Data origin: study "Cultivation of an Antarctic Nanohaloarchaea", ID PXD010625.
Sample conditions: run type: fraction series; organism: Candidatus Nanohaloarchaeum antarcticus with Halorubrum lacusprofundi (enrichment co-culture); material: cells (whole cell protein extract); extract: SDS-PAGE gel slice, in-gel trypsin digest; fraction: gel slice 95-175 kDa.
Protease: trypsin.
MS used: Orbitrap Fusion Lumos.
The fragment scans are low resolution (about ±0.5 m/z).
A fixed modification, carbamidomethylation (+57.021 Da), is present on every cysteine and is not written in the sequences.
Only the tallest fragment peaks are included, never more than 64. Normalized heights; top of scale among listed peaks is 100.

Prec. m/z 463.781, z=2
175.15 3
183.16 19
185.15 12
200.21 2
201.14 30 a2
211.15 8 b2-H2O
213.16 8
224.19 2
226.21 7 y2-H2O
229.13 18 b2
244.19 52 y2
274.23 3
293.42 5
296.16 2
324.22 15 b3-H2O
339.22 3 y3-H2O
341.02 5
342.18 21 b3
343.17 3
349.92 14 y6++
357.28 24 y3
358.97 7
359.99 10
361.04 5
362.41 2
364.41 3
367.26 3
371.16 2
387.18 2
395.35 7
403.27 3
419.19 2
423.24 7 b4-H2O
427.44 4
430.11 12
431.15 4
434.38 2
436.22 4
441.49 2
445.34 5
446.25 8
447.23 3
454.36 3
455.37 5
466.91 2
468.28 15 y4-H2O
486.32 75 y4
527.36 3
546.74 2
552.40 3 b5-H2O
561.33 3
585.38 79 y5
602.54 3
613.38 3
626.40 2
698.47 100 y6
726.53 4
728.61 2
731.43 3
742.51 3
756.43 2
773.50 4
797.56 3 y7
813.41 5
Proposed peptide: EVLVELPK (low, 50%) or EVLVEIPK (low, 50%)
These differ only by I and L, which have the same mass.